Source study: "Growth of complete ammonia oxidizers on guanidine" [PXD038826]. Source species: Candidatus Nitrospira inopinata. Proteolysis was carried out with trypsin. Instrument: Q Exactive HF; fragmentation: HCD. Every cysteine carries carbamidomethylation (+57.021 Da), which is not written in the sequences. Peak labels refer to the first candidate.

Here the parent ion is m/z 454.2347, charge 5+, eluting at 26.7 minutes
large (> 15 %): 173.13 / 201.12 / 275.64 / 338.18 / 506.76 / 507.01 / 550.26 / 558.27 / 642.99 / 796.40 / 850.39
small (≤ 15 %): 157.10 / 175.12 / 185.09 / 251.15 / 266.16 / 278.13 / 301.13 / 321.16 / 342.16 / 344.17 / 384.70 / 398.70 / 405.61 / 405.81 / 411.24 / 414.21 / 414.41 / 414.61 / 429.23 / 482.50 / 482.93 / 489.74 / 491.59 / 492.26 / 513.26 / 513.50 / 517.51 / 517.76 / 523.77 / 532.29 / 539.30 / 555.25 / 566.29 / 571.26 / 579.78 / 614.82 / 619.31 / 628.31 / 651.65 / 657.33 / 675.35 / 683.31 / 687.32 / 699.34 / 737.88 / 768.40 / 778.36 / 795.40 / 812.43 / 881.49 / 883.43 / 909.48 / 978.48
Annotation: -
Proposed peptide: none found
Precursor neutral mass: 2266.137 Da